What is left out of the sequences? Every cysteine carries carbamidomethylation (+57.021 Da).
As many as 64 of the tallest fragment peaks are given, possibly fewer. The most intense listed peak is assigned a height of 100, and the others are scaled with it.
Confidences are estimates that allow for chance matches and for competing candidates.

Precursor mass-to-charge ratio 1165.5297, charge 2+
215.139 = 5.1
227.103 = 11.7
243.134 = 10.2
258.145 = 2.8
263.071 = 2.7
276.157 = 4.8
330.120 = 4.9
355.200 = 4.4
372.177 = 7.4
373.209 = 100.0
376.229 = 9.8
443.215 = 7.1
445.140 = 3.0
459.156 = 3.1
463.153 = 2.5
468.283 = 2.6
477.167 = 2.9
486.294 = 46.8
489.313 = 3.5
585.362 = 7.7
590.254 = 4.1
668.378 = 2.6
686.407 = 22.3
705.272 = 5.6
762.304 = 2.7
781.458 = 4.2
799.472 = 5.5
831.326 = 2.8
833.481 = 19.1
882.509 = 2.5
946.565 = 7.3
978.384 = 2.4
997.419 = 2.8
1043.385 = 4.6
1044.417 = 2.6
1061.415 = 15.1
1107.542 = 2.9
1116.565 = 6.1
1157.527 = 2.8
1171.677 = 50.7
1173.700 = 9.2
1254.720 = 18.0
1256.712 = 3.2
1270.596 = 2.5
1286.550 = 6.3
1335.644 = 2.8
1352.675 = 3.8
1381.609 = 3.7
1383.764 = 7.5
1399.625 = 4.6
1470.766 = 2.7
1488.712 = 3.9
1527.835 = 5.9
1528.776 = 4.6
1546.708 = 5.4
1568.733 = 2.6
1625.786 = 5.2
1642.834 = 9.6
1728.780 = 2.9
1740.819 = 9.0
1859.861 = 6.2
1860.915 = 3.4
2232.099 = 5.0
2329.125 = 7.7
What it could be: {"IEEAM[+15.9949]DGSET[+79.9663]PQLFTVLPEK": "firm"}
PTMs: oxidation on M5 and phosphorylation on T10
Precursor error: +0.5 ppm
Matched intensity: 76%
Cleavages seen: 15 of 19
Observed mass: 2329.045 Da
Fragment matches: 276.157 -> y2, 373.209 -> y3, 486.294 -> y4, 585.362 -> y5, 686.407 -> y6, 833.481 -> y7, 946.565 -> y8, 1171.677 -> y10, 1352.675 -> y11, 1625.786 -> y14, 1740.819 -> y15, 243.134 -> b2, 372.177 -> b3, 443.215 -> b4, 590.254 -> b5, 705.272 -> b6, 762.304 -> b7, 978.384 -> b9, 258.145 -> y2-H2O, 355.200 -> y3-H2O, 468.283 -> y4-H2O, 1254.720 -> y11-H3PO4, 1383.764 -> y12-H3PO4, 1642.834 -> y15-H3PO4, 1860.915 -> y17-H3PO4, 831.326 -> b8-H2O, 1061.415 -> b10-H3PO4, 1399.625 -> b13-H3PO4, 1859.861 -> b17-H3PO4, 215.139 -> a2, 227.103 -> internal-PE, 263.071 -> internal-M[+15.9949]D, 463.153 -> internal-EAM[+15.9949]D, 477.167 -> internal-EEAM[+15.9949]

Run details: Sample species: Homo sapiens. The protease here was trypsin. These spectra were measured on Q Exactive HF-X. Fragments with a clear isotope pattern were recalculated as singly charged ions.